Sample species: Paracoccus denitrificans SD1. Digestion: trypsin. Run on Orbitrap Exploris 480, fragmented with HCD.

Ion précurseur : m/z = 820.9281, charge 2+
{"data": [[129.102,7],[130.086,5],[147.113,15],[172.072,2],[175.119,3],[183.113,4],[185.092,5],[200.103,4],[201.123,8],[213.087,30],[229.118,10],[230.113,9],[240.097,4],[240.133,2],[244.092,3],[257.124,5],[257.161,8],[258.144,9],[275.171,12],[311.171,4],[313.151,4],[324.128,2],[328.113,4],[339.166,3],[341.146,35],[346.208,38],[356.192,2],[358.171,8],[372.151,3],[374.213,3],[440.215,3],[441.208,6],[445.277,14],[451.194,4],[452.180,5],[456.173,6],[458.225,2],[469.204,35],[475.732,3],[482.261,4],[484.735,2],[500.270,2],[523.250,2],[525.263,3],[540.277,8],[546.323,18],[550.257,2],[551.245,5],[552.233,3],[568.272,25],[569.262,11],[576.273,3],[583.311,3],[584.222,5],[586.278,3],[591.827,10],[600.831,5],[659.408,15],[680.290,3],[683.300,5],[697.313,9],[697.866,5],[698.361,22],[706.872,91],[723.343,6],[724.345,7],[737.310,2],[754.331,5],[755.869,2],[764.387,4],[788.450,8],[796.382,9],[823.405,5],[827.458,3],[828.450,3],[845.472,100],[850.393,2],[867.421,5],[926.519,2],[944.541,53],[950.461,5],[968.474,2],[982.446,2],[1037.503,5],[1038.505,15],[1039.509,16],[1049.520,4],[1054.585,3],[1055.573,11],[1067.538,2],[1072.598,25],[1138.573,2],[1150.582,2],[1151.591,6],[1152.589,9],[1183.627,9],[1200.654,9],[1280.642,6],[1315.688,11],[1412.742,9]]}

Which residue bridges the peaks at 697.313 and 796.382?
Spacing 99.069 -> valine (V), residue mass 99.068.

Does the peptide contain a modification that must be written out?
No, there is none to report.

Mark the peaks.
147.113: y1, 275.171: y2, 346.208: y3, 445.277: y4, 546.323: y5, 659.408: y6, 788.450: y7, 845.472: y8, 944.541: y9, 1072.598: y10, 1200.654: y11, 600.831: y11++, 1315.688: y12, 1412.742: y13, 706.872: y13++, 764.387: y14++, 229.118: b2, 569.262: b5, 697.313: b6, 796.382: b7, 982.446: b9, 129.102: y1-H2O, 130.086: y1-NH3, 257.161: y2-H2O, 258.144: y2-NH3, 827.458: y8-H2O, 828.450: y8-NH3, 1054.585: y10-H2O, 1055.573: y10-NH3, 1183.627: y11-NH3, 591.827: y11-H2O++, 697.866: y13-H2O++, 698.361: y13-NH3++, 755.869: y14-NH3++, 551.245: b5-H2O, 552.233: b5-NH3, 680.290: b6-NH3, 201.123: a2, 185.092: internal-DP-CO, 200.103: internal-AQ, 213.087: internal-DP, 244.092: internal-DQ, 257.124: internal-QQ, 328.113: internal-DPD, 341.146: internal-PDQ, 356.192: internal-QQV, 372.151: internal-DQQ, 456.173: internal-DPDQ, 469.204: internal-PDQQ, 568.272: internal-PDQQV

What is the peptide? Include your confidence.
LDPDQQVGELTVAQK
Probability: 99%
Apparently also in the isolation window: GNSTQISQVFSDQAR (2+, m/z 819.40): 172.072: b2, 175.119: y1, 374.213: y3, 576.273: y5, 723.343: y6, 1037.503: y9, 1150.582: y10